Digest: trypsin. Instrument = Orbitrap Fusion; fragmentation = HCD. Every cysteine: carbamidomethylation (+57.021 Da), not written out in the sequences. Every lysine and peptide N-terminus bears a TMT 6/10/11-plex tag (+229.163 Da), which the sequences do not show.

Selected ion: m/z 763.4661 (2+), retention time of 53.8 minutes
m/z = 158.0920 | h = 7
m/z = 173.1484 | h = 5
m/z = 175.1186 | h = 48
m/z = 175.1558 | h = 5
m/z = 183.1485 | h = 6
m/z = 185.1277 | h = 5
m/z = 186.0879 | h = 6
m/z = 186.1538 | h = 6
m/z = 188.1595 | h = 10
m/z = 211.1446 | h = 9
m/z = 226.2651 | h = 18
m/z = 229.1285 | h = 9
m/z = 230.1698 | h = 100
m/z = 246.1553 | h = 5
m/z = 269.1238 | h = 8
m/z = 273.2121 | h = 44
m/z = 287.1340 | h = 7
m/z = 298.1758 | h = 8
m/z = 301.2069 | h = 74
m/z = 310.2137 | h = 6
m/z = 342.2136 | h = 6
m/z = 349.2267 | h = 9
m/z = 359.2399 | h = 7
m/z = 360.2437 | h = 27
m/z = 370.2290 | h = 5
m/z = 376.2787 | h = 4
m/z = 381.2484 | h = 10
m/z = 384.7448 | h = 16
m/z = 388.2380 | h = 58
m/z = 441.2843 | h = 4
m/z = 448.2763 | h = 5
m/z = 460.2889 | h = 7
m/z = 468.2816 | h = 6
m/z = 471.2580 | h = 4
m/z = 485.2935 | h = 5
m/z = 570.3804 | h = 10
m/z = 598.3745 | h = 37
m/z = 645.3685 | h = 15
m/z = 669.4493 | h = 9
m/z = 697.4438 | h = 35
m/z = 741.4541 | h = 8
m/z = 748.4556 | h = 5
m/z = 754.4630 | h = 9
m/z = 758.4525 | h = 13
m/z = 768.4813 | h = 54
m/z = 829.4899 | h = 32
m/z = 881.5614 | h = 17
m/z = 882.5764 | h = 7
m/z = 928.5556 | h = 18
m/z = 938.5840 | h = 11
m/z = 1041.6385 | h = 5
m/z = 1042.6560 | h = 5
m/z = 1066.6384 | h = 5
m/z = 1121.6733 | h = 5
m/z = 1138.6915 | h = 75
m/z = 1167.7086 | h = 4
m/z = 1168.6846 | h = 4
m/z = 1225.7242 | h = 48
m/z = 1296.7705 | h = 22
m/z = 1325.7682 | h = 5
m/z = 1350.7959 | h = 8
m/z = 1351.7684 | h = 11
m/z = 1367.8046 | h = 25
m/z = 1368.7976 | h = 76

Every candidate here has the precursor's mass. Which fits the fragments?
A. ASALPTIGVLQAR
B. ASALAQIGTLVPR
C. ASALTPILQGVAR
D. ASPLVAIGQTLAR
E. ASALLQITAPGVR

Candidate D. Tally of matched b and y ions: 6 for A, 5 for B, 6 for C, 20 for D and 5 for E.

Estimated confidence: 0.99
Labelled peaks:
230.1698	intact tag
1138.6915	y11
301.2069	b1
388.2380	b2
768.4813	b6
175.1186	y1
1225.7242	y12
273.2121	a1
598.3745	b4
697.4438	b5
829.4899	y8
360.2437	a2
928.5556	y9
881.5614	b7
645.3685	y6
758.4525	y7
938.5840	b8
570.3804	a4
381.2484	int PLVA
754.4630	p-H2O 2+
211.1446	int PL
669.4493	a5
229.1285	y2-NH3
298.1758	int SPL
269.1238	int GQT-H2O
158.0920	y1-NH3
359.2399	y3
287.1340	int GQT
460.2889	y4
342.2136	y3-NH3
310.2137	int PLV
186.0879	int GQ
183.1485	int PL-CO
1121.6733	y11-NH3
1041.6385	y10
370.2290	b2-H2O
485.2935	b3
246.1553	y2
185.1277	int AI
1066.6384	b9